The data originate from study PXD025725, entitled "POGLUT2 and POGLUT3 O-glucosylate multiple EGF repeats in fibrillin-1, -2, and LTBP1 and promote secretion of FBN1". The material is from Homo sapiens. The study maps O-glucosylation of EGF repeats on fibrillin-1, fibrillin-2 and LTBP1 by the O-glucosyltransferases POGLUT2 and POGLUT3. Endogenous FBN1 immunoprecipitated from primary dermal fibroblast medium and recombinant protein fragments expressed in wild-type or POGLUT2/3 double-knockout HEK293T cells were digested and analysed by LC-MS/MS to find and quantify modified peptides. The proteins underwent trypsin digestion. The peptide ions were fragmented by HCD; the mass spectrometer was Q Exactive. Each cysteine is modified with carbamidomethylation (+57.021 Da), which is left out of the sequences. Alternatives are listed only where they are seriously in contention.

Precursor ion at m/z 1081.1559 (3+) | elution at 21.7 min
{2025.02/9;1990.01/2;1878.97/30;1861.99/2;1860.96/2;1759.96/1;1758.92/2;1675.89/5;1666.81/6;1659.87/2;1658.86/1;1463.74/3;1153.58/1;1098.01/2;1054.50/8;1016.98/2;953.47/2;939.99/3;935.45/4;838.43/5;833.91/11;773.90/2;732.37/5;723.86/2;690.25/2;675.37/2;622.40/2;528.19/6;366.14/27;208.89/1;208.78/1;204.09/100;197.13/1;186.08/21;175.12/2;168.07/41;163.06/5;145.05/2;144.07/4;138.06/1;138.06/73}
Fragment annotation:
| m/z | ion |
|---|---|
| 175.12 | y1 +R |
| 675.37 | y5 |
| 838.43 | y6 +Y |
| 953.47 | y7 +D |
| 1054.50 | y8 +T |
| 1153.58 | y9 +V |
| 1463.74 | y12 +PVN |
| 732.37 | y12++ |
| 622.40 | b6 |
| 935.45 | y7-H2O |
| 723.86 | y12-NH3++ |
| 138.06 | HexNAc fragment oxonium |
| 144.07 | HexNAc fragment oxonium |
| 168.07 | HexNAc-2H2O oxonium |
| 186.08 | HexNAc-H2O oxonium |
| 204.09 | HexNAc oxonium |
| 366.14 | HexHexNAc oxonium |
| 528.19 | Hex2HexNAc oxonium |
| 939.99 | Y1++ |
| 1675.89 | Y0 |
| 1878.97 | Y1 |
| 2025.02 | Y1+Fuc |
| 197.13 | PV internal |
Proposed peptides: {"VLPVN[Glycan:HexNAc3Hex5Fuc1]VTDYCQLVR": 0.90}
Mods: an N-glycan of composition HexNAc3Hex5Fuc1 on N5
Elemental formula: C134H221N23O66S
Theoretical neutral mass: 3240.4365 Da
Precursor mass error: +2.9 ppm
Matched intensity: 88%
Backbone bonds with an ion: 7 of 13
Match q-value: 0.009
Protein: Fibrillin-1 (FBN1, P35555)
Species: Homo sapiens
Observed mass: 3240.446 Da